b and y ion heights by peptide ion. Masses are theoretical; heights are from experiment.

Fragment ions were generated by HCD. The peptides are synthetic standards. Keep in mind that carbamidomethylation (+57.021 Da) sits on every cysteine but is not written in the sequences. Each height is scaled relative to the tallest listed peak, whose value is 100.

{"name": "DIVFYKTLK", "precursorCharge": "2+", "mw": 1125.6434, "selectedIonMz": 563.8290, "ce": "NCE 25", "peak_mz": [147.113,229.118,260.197,328.187,361.245,400.239,449.773,475.255,489.340,506.315,638.318,652.403,799.471,867.461,898.540,980.545], "i": [12,84,3,35,8,7,92,6,8,15,3,39,100,3,87,4], "ann": ["y1","b2","y2","b3","y3","y6 2+","y7 2+","b4","y4","y8 2+","b5","y5","y6","b7","y7","b8"]}

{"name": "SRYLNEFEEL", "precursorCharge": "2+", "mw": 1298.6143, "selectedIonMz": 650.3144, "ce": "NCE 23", "peak_mz": [132.102,244.140,261.145,382.190,390.187,407.204,455.725,537.255,584.767,634.331,666.298,763.373,780.341,893.425,910.442,1039.484,1056.488,1168.527], "i": [16,7,19,4,7,1,9,6,29,12,1,40,2,4,49,100,2,45], "ann": ["y1","b2","y2","b6 2+","y3","b3","b7 2+","y4","b9 2+","b5","y5","b6","y6","y7","b7","b8","y8","b9"]}

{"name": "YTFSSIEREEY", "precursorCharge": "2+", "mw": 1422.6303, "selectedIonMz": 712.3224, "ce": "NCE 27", "peak_mz": [182.081,265.118,311.124,412.187,440.166,463.217,499.219,557.264,580.267,586.251,596.267,621.786,630.791,699.335,725.310,838.394,925.426,984.479,1012.458,1113.521,1159.527,1242.564,1260.574], "i": [21,52,2,4,2,1,7,6,15,2,17,15,3,1,39,32,59,5,86,10,100,16,20], "ann": ["y1","b2","y2","b3","y3","y7 2+","b4","b9 2+","y9 2+","b5","y4","b10 2+","y10 2+","b6","y5","y6","y7","b8","y8","b9","y9","b10","y10"]}

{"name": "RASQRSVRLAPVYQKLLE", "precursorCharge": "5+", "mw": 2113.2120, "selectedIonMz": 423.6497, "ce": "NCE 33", "peak_mz": [148.060,222.122,228.146,261.145,300.172,314.518,343.688,352.212,375.892,393.222,408.242,441.265,471.273,495.287,495.620,502.324,527.815,538.306,581.004,587.348,611.860,630.382,653.378,661.394,665.398,742.926,806.955], "i": [61,5,3,4,4,30,4,19,100,7,66,63,7,7,16,14,5,23,16,11,5,10,9,13,8,5,6], "ann": ["y1","b4 2+","b2","y2","b5 2+","b8 3+","b6 2+","b9 3+","b10 3+","b7 2+","b11 3+","b12 3+","b8 2+","y8 2+","b13 3+","y4","b9 2+","b14 3+","b15 3+","y10 2+","b11 2+","y5","y17 3+","b12 2+","y11 2+","b13 2+","b14 2+"]}

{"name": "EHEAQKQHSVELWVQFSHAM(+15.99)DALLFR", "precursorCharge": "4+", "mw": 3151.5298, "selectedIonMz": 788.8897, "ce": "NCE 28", "peak_mz": [175.119,267.109,396.151,538.249,545.279,587.784,617.319,619.393,652.305,660.333,708.847,723.342,726.359,775.893,801.887,845.389,851.401,851.421,868.932,881.455,915.450,925.475,952.492,962.817,989.996,1039.530,1083.046,1176.583], "i": [64,100,46,26,49,16,17,25,30,34,44,31,34,48,25,16,42,42,54,20,34,54,54,23,84,37,26,17], "ann": ["y1","b2","b3","b9 2+","y9 2+","b10 2+","y15 3+","y5","b11 2+","y16 3+","b12 2+","b6","y12 2+","y13 2+","b13 2+","b21 3+","b7","b14 2+","y14 2+","y7","b15 2+","y15 2+","y8","y24 3+","y16 2+","y17 2+","y18 2+","y10"]}

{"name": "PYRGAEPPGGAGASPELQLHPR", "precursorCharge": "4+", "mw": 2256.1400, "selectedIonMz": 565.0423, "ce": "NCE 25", "peak_mz": [272.172,337.666,386.193,409.231,434.719,463.230,491.741,495.280,496.264,522.315,527.259,528.615,538.796,545.283,591.289,602.825,634.805,674.326,695.365,743.892,771.378,792.418,989.553], "i": [22,15,90,14,11,14,26,28,49,9,28,100,10,9,10,30,7,73,33,72,15,14,8], "ann": ["y2","b6 2+","b7 2+","y3","b8 2+","b9 2+","b10 2+","y8 2+","y15 3+","y4","b11 2+","y16 3+","y9 2+","b5","b13 2+","y11 2+","b14 2+","b6","y14 2+","y15 2+","b7","y16 2+","y8"]}

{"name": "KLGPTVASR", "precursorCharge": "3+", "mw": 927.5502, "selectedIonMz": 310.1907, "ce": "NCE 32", "peak_mz": [175.119,242.186,262.151,299.208,333.188,432.257,497.308,533.304], "i": [68,4,33,22,100,25,7,5], "ann": ["y1","b2","y2","b3","y3","y4","b5","y5"]}

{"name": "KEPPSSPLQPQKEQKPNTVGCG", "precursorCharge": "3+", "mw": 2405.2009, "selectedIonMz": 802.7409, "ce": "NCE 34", "peak_mz": [236.070,258.145,293.091,355.198,392.160,493.208,595.314,609.301,626.314,704.303,721.856,723.883,832.398,836.451,890.954,934.470,957.508,960.457,964.510,977.986,1026.513,1075.039,1089.499,1217.594,1442.706], "i": [81,30,43,20,12,11,29,13,38,100,42,22,26,34,25,14,13,15,30,24,44,72,25,16,18], "ann": ["y2","b2","y3","b3","y4","y5","b11 2+","y11 2+","b6","y7","y13 2+","b13 2+","y8","b8","y16 2+","y17 2+","b17 2+","y9","b9","y18 2+","y19 2+","y20 2+","y10","y11","y13"]}